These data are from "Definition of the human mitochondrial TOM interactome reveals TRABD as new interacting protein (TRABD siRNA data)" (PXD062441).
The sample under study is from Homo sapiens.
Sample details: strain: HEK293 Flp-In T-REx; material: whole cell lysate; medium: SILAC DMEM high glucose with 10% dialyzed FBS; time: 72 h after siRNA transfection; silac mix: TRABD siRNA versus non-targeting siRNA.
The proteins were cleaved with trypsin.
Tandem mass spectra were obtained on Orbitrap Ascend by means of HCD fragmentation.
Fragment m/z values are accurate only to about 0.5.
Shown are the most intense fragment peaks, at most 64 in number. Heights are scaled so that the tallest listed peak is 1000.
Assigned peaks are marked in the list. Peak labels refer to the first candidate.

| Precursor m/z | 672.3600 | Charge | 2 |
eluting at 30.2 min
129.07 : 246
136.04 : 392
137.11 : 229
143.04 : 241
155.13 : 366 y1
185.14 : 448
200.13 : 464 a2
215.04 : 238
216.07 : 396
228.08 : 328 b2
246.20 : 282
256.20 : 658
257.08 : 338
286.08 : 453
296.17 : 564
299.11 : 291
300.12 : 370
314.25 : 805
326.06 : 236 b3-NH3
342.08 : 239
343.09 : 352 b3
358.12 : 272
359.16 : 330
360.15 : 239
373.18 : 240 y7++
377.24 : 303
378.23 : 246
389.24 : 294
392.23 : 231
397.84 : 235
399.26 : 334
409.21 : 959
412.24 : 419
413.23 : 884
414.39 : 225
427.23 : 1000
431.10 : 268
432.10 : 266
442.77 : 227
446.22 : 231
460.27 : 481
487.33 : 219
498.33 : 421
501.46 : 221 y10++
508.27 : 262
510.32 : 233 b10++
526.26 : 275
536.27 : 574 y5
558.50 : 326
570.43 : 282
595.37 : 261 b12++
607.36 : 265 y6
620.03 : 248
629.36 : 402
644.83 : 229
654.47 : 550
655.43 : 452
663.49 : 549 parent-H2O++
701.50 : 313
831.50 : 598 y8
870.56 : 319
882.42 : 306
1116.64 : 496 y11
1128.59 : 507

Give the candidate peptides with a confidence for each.
NLDGISHAPNAVK(+8.01) (0.99)